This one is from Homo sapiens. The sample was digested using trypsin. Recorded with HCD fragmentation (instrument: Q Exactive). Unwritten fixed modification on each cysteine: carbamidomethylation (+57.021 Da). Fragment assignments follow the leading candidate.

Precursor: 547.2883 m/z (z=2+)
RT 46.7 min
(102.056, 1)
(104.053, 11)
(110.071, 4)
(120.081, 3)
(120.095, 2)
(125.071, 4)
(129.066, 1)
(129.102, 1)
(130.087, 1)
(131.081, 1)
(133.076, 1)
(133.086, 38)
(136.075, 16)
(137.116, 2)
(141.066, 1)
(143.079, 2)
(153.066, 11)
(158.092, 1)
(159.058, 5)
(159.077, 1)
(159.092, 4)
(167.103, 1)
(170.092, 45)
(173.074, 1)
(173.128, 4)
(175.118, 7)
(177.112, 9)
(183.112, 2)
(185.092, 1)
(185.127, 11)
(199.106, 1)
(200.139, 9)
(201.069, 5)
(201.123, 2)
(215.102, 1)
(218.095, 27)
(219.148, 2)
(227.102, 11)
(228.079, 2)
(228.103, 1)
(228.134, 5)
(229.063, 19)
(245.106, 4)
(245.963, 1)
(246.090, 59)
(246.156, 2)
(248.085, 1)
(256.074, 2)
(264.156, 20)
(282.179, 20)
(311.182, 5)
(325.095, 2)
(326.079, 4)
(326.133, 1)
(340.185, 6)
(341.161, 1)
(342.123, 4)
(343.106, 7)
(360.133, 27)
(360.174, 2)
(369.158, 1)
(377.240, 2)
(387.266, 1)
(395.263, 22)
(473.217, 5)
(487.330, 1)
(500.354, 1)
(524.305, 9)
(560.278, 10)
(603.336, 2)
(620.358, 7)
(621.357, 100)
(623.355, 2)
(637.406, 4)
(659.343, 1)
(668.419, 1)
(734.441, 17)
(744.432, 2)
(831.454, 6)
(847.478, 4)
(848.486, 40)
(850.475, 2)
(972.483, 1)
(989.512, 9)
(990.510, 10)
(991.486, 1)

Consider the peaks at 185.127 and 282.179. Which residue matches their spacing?
With a residue mass of 97.053, proline (P) matches the gap of 97.052.

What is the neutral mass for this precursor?
Take the m/z, subtract 1.00728, multiply what remains by 2, and you get 1092.562 Da.

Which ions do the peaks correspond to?
102.06 immonium E, 104.05 immonium M, 185.13 y1+, 199.11 int PE-CO, 200.14 int NL-CO, 218.10 a2+, 227.10 int PE, 228.08 b2-H2O+, 228.10 int PE M+1, 228.13 int NL, 229.06 b2-NH3+, 246.09 b2+, 282.18 y2+, 311.18 y5++, 340.19 int LPE, 342.12 b3-H2O+, 343.11 b3-NH3+, 360.13 b3+, 395.26 y3+, 473.22 b4+, 524.31 y4+, 621.36 y5+, 734.44 y6+, 831.45 y7-NH3+, 848.49 y7+

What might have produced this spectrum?
NMNLPEIPR(+10) (prob. 0.99)